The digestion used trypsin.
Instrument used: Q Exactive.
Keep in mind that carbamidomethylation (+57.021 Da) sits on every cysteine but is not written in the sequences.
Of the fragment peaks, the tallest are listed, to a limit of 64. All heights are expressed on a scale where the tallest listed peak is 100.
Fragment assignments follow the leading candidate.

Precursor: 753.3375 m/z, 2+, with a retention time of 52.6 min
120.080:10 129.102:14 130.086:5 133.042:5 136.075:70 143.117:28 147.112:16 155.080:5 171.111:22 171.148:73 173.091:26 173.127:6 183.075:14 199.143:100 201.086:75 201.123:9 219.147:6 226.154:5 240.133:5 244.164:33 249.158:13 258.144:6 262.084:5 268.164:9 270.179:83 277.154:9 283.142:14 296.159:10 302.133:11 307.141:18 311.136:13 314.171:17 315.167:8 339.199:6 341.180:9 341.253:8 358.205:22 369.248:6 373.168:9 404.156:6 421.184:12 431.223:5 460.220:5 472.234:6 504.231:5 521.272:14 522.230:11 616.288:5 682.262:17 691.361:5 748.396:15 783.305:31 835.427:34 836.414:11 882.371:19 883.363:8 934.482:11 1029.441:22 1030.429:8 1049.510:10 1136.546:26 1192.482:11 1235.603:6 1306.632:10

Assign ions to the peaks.
147.11 y1 +K, 307.14 y2 +C, 421.18 y3 +N, 522.23 y4 +T, 682.26 y5 +C, 783.31 y6 +T, 882.37 y7 +V, 1029.44 y8 +F, 201.09 b2 +EA, 314.17 b3 +I, 129.10 y1-H2O, 130.09 y1-NH3, 404.16 y3-NH3, 183.08 b2-H2O, 296.16 b3-H2O, 173.09 a2, 120.08 immonium F, 133.04 immonium C(cam), 136.08 immonium Y

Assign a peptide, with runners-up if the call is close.
1) EAIYFVTCTNCK (99%)
Likely also present: VVAVSDVSGGIYNPK, 2+, precursor 752.90. Ions: 199.14 b2, 244.16 y2, 270.18 b3, 358.21 y3, 369.25 b4, 521.27 y4, 748.40 y7, 835.43 y8, 1136.55 y11